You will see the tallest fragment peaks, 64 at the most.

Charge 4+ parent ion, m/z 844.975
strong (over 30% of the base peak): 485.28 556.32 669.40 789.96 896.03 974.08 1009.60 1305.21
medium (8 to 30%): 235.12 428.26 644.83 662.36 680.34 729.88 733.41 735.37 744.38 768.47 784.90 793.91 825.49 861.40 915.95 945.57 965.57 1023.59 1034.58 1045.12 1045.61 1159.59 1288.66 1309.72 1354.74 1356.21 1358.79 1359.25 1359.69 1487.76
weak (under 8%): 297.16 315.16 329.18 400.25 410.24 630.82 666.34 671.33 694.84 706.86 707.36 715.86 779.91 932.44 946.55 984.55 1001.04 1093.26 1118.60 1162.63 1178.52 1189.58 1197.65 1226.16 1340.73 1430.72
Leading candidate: VGGTIPHPITGEEAAGVVLLRPASAGTGVIAGGPVR
How sure: 0.99
Could also be: none close
Chemical formula: C149H250N44O45 | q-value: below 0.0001 | Protein: Small ribosomal subunit protein uS5 (rpsE, A0A9R0NRB9) | Protein positions: 114-149 | Taxon: Amycolatopsis mediterranei | Residues the ladder does not order: G2-T4, I5-H7, P8-E12, V18-L19, P22-A23, S24-A25, G33-R36
Peak identities: 235.12 int(PH); 297.16 b4-H2O; 315.16 b4; 329.18 int(GGTI); 410.24 b5-H2O; 428.26 y4; 485.28 y5; 556.32 y6; 644.83 b13++; 662.36 b7; 669.40 y7; 671.33 b14-H2O++; 680.34 b14++; 706.86 b15-H2O++; 707.36 b15-H2O++ iso1; 715.86 b15++; 733.41 y16++; 735.37 b16-H2O++; 744.38 b16++; 768.47 y8; 784.90 b17-H2O++; 789.96 y17++; 793.91 b17++; 825.49 y9; 896.03 y19++; 945.57 y20++; 965.57 y21-NH3++; 974.08 y21++; 1009.60 y22++; 1034.58 b21++; 1045.12 y23++; 1093.26 y35+++; 1118.60 b23++; 1159.59 b12; 1197.65 b25++; 1226.16 b26++; 1288.66 b13; 1305.21 b28++; 1309.72 y15; 1354.74 b29++; 1359.69 b14; 1430.72 b15; 1487.76 b16

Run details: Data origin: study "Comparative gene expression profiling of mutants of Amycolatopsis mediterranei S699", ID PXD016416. The sample was sourced from Amycolatopsis mediterranei S699. The sample: material: cells. Enzyme: trypsin. Instrument of acquisition: Q Exactive.